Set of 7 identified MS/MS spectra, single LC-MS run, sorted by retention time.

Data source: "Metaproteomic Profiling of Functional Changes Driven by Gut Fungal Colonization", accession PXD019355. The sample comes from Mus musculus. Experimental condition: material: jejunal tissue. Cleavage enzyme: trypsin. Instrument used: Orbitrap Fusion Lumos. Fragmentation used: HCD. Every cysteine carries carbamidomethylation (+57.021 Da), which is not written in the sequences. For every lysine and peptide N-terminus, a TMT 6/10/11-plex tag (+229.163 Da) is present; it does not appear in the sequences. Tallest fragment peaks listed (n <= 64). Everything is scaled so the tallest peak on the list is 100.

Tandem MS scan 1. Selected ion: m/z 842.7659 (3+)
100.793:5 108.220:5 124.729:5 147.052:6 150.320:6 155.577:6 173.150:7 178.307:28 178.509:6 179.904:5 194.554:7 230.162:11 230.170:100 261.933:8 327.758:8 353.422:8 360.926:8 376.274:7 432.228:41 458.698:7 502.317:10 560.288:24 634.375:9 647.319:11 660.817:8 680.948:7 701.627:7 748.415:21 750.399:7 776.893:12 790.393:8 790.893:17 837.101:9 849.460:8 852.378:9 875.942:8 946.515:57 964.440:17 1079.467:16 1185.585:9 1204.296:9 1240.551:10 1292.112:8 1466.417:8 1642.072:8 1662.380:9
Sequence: SDQSSTEDSGKPTGGNSGK
Assignment confidence: very high
Lower-ranked matches: n/a
What each peak is:
100.793 5 ?
108.220 5 ?
124.729 5 ?
147.052 6 ?
150.320 6 ?
155.577 6 ?
173.150 7 ?
178.307 28 ?
178.509 6 ?
179.904 5 ?
194.554 7 ?
230.162 11 ?
230.170 100 intact tag
261.933 8 ?
327.758 8 ?
353.422 8 ?
360.926 8 ?
376.274 7 y1
432.228 41 b2
458.698 7 ?
502.317 10 y3-H2O
560.288 24 b3
634.375 9 y4
647.319 11 b4
660.817 8 ?
680.948 7 ?
701.627 7 ?
748.415 21 y6
750.399 7 ?
776.893 12 ?
790.393 8 ?
790.893 17 b11 2+
837.101 9 ?
849.460 8 y7
852.378 9 ?
875.942 8 ?
946.515 57 y8
964.440 17 b7
1079.467 16 b8
1185.585 9 ?
1204.296 9 ?
1240.551 10 ?
1292.112 8 ?
1466.417 8 ?
1642.072 8 ?
1662.380 9 ?

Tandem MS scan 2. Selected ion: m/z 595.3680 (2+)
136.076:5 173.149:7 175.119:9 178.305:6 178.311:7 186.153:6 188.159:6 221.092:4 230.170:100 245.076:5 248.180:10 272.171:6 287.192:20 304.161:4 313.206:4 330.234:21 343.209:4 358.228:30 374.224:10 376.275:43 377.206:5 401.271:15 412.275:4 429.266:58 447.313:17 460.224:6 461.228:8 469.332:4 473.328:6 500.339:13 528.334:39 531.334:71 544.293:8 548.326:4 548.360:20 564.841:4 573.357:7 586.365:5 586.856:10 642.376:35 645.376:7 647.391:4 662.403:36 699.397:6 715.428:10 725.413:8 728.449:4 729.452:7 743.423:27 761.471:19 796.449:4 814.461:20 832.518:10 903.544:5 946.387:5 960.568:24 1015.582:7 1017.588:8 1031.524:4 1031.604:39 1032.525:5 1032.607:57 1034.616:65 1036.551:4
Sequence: GAAVNTAK
Assignment confidence: very high
Lower-ranked matches: n/a
What each peak is:
136.076 5 ?
173.149 7 ?
175.119 9 ?
178.305 6 ?
178.311 7 ?
186.153 6 ?
188.159 6 ?
221.092 4 ?
230.170 100 intact tag
245.076 5 ?
248.180 10 ?
272.171 6 ?
287.192 20 b1
304.161 4 ?
313.206 4 ?
330.234 21 a2
343.209 4 ?
358.228 30 b2
374.224 10 ?
376.275 43 y1
377.206 5 ?
401.271 15 a3
412.275 4 ?
429.266 58 b3
447.313 17 y2
460.224 6 ?
461.228 8 ?
469.332 4 ?
473.328 6 ?
500.339 13 a4
528.334 39 b4
531.334 71 y3-NH3
544.293 8 ?
548.326 4 ?
548.360 20 y3
564.841 4 ?
573.357 7 ?
586.365 5 p-H2O 2+
586.856 10 p-NH3 2+
642.376 35 b5
645.376 7 y4-NH3
647.391 4 ?
662.403 36 y4
699.397 6 ?
715.428 10 a6
725.413 8 b6-H2O
728.449 4 ?
729.452 7 ?
743.423 27 b6
761.471 19 y5
796.449 4 b7-H2O
814.461 20 b7
832.518 10 ?
903.544 5 y7
946.387 5 ?
960.568 24 ?
1015.582 7 ?
1017.588 8 ?
1031.524 4 ?
1031.604 39 ?
1032.525 5 ?
1032.607 57 ?
1034.616 65 ?
1036.551 4 ?

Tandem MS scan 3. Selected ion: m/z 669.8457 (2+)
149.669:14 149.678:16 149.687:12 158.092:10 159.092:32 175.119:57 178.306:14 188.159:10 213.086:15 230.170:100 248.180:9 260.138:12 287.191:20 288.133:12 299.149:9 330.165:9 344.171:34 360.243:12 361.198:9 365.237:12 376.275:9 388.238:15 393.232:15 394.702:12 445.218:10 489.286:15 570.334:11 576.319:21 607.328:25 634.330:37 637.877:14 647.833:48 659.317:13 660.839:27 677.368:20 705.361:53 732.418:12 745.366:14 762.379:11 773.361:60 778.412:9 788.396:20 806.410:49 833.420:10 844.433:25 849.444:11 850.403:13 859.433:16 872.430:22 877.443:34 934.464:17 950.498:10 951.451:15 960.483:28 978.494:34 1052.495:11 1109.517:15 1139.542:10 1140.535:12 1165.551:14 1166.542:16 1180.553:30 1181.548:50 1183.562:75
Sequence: GTTSETATWR
Assignment confidence: very high
Lower-ranked matches: n/a
What each peak is:
149.669 14 ?
149.678 16 ?
149.687 12 ?
158.092 10 y1-NH3
159.092 32 imm W
175.119 57 y1
178.306 14 ?
188.159 10 ?
213.086 15 ?
230.170 100 intact tag
248.180 9 ?
260.138 12 int(TW-CO)
287.191 20 b1
288.133 12 int(TW)
299.149 9 ?
330.165 9 ?
344.171 34 y2-NH3
360.243 12 a2
361.198 9 y2
365.237 12 ?
376.275 9 ?
388.238 15 b2
393.232 15 ?
394.702 12 ?
445.218 10 y3-NH3
489.286 15 b3
570.334 11 ?
576.319 21 b4
607.328 25 ?
634.330 37 y5
637.877 14 ?
647.833 48 ?
659.317 13 ?
660.839 27 p-H2O 2+
677.368 20 a5
705.361 53 b5
732.418 12 ?
745.366 14 y6-H2O
762.379 11 ?
773.361 60 ?
778.412 9 a6
788.396 20 b6-H2O
806.410 49 b6
833.420 10 ?
844.433 25 ?
849.444 11 a7
850.403 13 y7
859.433 16 b7-H2O
872.430 22 ?
877.443 34 b7
934.464 17 ?
950.498 10 a8
951.451 15 y8
960.483 28 b8-H2O
978.494 34 b8
1052.495 11 y9
1109.517 15 ?
1139.542 10 ?
1140.535 12 ?
1165.551 14 ?
1166.542 16 ?
1180.553 30 ?
1181.548 50 ?
1183.562 75 ?

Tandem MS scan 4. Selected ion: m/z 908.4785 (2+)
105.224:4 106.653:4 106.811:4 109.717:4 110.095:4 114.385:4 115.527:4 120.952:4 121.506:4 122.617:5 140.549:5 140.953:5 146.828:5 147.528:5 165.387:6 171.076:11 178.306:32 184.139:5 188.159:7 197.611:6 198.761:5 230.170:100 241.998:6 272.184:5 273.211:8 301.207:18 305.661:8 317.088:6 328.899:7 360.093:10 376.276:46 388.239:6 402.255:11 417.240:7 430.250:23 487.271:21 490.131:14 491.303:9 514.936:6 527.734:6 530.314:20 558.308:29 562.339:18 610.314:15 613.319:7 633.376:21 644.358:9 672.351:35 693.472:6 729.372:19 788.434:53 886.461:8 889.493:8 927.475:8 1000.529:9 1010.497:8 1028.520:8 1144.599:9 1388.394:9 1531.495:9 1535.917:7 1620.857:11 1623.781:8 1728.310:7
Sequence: AEGANGPTTPEADK
Assignment confidence: very high
Lower-ranked matches: n/a
What each peak is:
105.224 4 ?
106.653 4 ?
106.811 4 ?
109.717 4 ?
110.095 4 ?
114.385 4 ?
115.527 4 ?
120.952 4 ?
121.506 4 ?
122.617 5 ?
140.549 5 ?
140.953 5 ?
146.828 5 ?
147.528 5 ?
165.387 6 ?
171.076 11 ?
178.306 32 ?
184.139 5 ?
188.159 7 ?
197.611 6 ?
198.761 5 ?
230.170 100 intact tag
241.998 6 ?
272.184 5 ?
273.211 8 a1
301.207 18 b1
305.661 8 ?
317.088 6 ?
328.899 7 ?
360.093 10 ?
376.276 46 y1
388.239 6 ?
402.255 11 a2
417.240 7 ?
430.250 23 b2
487.271 21 b3
490.131 14 ?
491.303 9 y2
514.936 6 ?
527.734 6 ?
530.314 20 a4
558.308 29 b4
562.339 18 y3
610.314 15 ?
613.319 7 ?
633.376 21 ?
644.358 9 a5
672.351 35 b5
693.472 6 ?
729.372 19 b6
788.434 53 y5
886.461 8 ?
889.493 8 ?
927.475 8 b8
1000.529 9 a9
1010.497 8 ?
1028.520 8 b9
1144.599 9 y9
1388.394 9 ?
1531.495 9 ?
1535.917 7 ?
1620.857 11 ?
1623.781 8 ?
1728.310 7 ?

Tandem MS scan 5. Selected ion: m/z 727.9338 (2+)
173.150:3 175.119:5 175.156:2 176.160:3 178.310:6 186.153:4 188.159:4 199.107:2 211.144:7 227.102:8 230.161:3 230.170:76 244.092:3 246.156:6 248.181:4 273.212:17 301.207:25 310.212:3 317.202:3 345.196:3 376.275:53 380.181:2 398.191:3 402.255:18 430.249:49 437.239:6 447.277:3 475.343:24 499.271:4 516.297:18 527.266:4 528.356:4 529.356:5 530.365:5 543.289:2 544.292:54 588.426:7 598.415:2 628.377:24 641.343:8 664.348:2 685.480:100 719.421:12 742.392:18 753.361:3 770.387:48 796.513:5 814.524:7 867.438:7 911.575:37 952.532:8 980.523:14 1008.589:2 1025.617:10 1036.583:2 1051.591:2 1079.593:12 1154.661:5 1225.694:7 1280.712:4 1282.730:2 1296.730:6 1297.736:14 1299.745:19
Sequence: AENPEPLVK
Assignment confidence: very high
Lower-ranked matches: n/a
What each peak is:
173.150 3 ?
175.119 5 ?
175.156 2 ?
176.160 3 ?
178.310 6 ?
186.153 4 ?
188.159 4 ?
199.107 2 int(PE-CO)
211.144 7 int(PL)
227.102 8 int(PE)
230.161 3 ?
230.170 76 intact tag
244.092 3 int(EN)
246.156 6 ?
248.181 4 ?
273.212 17 a1
301.207 25 b1
310.212 3 int(PLV)
317.202 3 ?
345.196 3 ?
376.275 53 y1
380.181 2 ?
398.191 3 ?
402.255 18 a2
430.249 49 b2
437.239 6 int(PEPL)
447.277 3 ?
475.343 24 y2
499.271 4 ?
516.297 18 a3
527.266 4 b3-NH3
528.356 4 ?
529.356 5 ?
530.365 5 ?
543.289 2 ?
544.292 54 b3
588.426 7 y3
598.415 2 ?
628.377 24 ?
641.343 8 b4
664.348 2 ?
685.480 100 y4
719.421 12 p-NH3 2+
742.392 18 a5
753.361 3 b5-NH3
770.387 48 b5
796.513 5 y5-H2O
814.524 7 y5
867.438 7 b6
911.575 37 y6
952.532 8 a7
980.523 14 b7
1008.589 2 y7-NH3
1025.617 10 y7
1036.583 2 ?
1051.591 2 a8
1079.593 12 b8
1154.661 5 y8
1225.694 7 ?
1280.712 4 ?
1282.730 2 ?
1296.730 6 ?
1297.736 14 ?
1299.745 19 ?

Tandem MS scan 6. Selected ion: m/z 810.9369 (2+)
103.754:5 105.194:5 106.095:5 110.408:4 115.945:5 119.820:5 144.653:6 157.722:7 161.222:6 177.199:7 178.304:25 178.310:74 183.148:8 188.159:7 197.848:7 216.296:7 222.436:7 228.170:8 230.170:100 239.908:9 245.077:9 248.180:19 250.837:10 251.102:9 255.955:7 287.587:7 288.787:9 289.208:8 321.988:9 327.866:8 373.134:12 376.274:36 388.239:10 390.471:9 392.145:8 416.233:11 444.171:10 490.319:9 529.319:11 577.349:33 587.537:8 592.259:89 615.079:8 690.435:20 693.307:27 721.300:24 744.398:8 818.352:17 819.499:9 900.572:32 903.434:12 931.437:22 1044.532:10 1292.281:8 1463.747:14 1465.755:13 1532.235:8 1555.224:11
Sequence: SCDEPILSNK
Assignment confidence: very high
Lower-ranked matches: n/a
What each peak is:
103.754 5 ?
105.194 5 ?
106.095 5 ?
110.408 4 ?
115.945 5 ?
119.820 5 ?
144.653 6 ?
157.722 7 ?
161.222 6 ?
177.199 7 ?
178.304 25 ?
178.310 74 ?
183.148 8 ?
188.159 7 ?
197.848 7 ?
216.296 7 ?
222.436 7 ?
228.170 8 ?
230.170 100 intact tag
239.908 9 ?
245.077 9 ?
248.180 19 ?
250.837 10 ?
251.102 9 ?
255.955 7 ?
287.587 7 ?
288.787 9 ?
289.208 8 a1
321.988 9 ?
327.866 8 ?
373.134 12 ?
376.274 36 y1
388.239 10 ?
390.471 9 ?
392.145 8 ?
416.233 11 ?
444.171 10 ?
490.319 9 y2
529.319 11 ?
577.349 33 y3
587.537 8 ?
592.259 89 b3
615.079 8 ?
690.435 20 y4
693.307 27 a4
721.300 24 b4
744.398 8 ?
818.352 17 b5
819.499 9 ?
900.572 32 y6
903.434 12 ?
931.437 22 b6
1044.532 10 b7
1292.281 8 ?
1463.747 14 ?
1465.755 13 ?
1532.235 8 ?
1555.224 11 ?

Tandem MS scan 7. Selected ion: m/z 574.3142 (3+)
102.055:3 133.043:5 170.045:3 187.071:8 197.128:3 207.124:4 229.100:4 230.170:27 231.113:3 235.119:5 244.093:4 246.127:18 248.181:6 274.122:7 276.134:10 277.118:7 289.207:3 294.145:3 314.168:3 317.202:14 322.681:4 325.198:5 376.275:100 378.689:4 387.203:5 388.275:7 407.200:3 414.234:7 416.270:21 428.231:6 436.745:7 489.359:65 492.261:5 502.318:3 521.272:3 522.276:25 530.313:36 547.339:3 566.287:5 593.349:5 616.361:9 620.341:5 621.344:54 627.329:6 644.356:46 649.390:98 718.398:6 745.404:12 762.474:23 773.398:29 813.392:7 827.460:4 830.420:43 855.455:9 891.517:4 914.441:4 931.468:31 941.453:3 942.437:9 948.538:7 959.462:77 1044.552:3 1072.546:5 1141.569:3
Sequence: SVNNEGEICIK
Assignment confidence: very high
Lower-ranked matches: n/a
What each peak is:
102.055 3 imm E
133.043 5 imm C(cam)
170.045 3 ?
187.071 8 int(EG)
197.128 3 ?
207.124 4 ?
229.100 4 ?
230.170 27 intact tag
231.113 3 ?
235.119 5 ?
244.093 4 int(NE)
246.127 18 int(IC-CO)
248.181 6 ?
274.122 7 int(IC)
276.134 10 ?
277.118 7 ?
289.207 3 a1
294.145 3 ?
314.168 3 ?
317.202 14 b1
322.681 4 ?
325.198 5 y3 2+
376.275 100 y1
378.689 4 ?
387.203 5 int(ICI)
388.275 7 a2
407.200 3 ?
414.234 7 ?
416.270 21 b2
428.231 6 ?
436.745 7 ?
489.359 65 y2
492.261 5 ?
502.318 3 a3
521.272 3 ?
522.276 25 ?
530.313 36 b3
547.339 3 ?
566.287 5 ?
593.349 5 ?
616.361 9 a4
620.341 5 ?
621.344 54 ?
627.329 6 b4-NH3
644.356 46 b4
649.390 98 y3
718.398 6 ?
745.404 12 a5
762.474 23 y4
773.398 29 b5
813.392 7 b6-NH3
827.460 4 ?
830.420 43 b6
855.455 9 ?
891.517 4 y5
914.441 4 ?
931.468 31 a7
941.453 3 b7-H2O
942.437 9 b7-NH3
948.538 7 y6
959.462 77 b7
1044.552 3 a8
1072.546 5 b8
1141.569 3 ?